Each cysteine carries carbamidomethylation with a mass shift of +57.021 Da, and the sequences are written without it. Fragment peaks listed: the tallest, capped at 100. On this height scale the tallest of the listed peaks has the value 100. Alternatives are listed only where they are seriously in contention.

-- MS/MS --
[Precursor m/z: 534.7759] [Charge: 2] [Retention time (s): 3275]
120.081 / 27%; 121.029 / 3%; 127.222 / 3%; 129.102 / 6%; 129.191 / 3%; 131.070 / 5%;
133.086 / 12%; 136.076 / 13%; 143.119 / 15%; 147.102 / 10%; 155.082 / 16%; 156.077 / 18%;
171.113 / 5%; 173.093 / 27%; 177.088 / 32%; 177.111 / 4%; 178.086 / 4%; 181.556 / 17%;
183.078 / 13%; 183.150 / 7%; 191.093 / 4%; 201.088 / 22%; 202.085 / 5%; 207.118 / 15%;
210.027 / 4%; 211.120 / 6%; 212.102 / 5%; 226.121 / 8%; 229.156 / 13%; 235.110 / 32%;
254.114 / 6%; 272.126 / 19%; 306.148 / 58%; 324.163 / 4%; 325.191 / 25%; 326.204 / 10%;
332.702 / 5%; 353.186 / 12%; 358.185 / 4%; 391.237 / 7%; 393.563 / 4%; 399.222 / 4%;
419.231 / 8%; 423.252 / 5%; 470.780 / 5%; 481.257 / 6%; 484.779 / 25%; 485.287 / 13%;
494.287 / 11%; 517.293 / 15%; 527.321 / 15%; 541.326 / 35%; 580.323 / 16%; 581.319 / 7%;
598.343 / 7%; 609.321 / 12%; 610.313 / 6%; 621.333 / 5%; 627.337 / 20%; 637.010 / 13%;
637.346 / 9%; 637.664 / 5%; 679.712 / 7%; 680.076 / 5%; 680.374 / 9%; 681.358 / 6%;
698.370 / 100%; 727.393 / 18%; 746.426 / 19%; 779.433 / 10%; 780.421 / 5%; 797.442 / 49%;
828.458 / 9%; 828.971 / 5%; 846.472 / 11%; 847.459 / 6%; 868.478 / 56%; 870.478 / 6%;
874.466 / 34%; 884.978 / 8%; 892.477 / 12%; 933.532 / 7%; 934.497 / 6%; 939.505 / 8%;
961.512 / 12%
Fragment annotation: 177.088 -> y2 | 324.163 -> y3 | 627.337 -> y5 | 698.370 -> y6 | 797.442 -> y7 | 399.222 -> y7 2+ | 868.478 -> y8 | 939.505 -> y9 | 201.088 -> b2 | 272.126 -> b3 | 598.343 -> b6 | 892.477 -> b8 | 306.148 -> y3-H2O | 609.321 -> y5-H2O | 610.313 -> y5-NH3 | 779.433 -> y7-H2O | 780.421 -> y7-NH3 | 183.078 -> b2-H2O | 254.114 -> b3-H2O | 353.186 -> b4-H2O | 580.323 -> b6-H2O | 581.319 -> b6-NH3 | 727.393 -> b7-H2O | 874.466 -> b8-H2O | 961.512 -> b9-H2O | 481.257 -> b9-H2O 2+ | 173.093 -> a2 | 143.119 -> internal AV-CO | 171.113 -> internal AV | 235.110 -> internal FS | 120.081 -> immonium F
Possible sequences:
* EAAVARFFSA [almost certain, 99%]
Monoisotopic mass: 1067.5400 Da
Mass error: -2.6 ppm
Matched intensity: 57%
Species: Homo sapiens
Measured neutral mass: 1067.537 Da
Residues whose order the peaks leave open: S9-A10

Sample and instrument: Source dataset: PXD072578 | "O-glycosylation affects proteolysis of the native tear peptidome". The sample was sourced from Homo sapiens. Sample conditions: material: tear fluid; extract: endogenous peptides (10 kDa filtrate). Note that the peptides were measured with no protease digestion. Run on Orbitrap Eclipse, fragmented with HCD.